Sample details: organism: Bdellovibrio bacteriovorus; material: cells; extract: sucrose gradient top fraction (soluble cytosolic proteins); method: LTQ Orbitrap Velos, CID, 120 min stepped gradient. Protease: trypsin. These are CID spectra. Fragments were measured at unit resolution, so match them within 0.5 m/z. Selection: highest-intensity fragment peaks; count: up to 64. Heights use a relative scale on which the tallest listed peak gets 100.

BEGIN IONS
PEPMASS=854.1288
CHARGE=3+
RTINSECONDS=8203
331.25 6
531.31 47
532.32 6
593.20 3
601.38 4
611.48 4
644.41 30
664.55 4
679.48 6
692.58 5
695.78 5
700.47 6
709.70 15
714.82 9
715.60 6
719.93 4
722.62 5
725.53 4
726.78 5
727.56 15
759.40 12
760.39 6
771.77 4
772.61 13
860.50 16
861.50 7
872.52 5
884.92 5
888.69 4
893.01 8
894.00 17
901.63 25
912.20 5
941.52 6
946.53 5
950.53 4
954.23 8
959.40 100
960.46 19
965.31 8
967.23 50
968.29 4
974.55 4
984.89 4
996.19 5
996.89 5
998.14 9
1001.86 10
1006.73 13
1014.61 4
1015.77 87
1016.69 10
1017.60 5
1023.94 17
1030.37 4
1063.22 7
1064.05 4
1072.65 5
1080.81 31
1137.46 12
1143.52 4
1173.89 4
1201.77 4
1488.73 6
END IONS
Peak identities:
- 531.31: y5
- 644.41: y6
- 759.40: y7
- 860.50: y8
- 1072.65: y10
- 714.82: y13++
- 772.61: y14++
- 967.23: y17++
- 1023.94: y18++
- 1080.81: y19++
- 1137.46: y20++
- 1017.60: b9
- 709.70: b12++
- 1488.73: b13
- 901.63: b16++
- 1015.77: b18++
- 941.52: y9-H2O
- 1014.61: y18-H2O++
- 700.47: b12-H2O++
- 1006.73: b18-H2O++
- 959.40: y9 or b17++
- 532.32: y5 iso1
- 760.39: y7 iso1
- 861.50: y8 iso1
Rank 1: SSLLNLFLEDERAIVTDIPGTTR - near certain, 99%
Molecular formula: C112H186N30O38
Calculated mass: 2559.3544 Da
Error: +4.0 ppm
Intensity explained: 68%
Bonds covered: 12 of 22
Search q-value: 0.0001
Protein: tRNA modification GTPase MnmE (mnmE, Q6MGL5)
Residues: 240-262
Species: Bdellovibrio bacteriovorus
Neutral mass: 2559.365 Da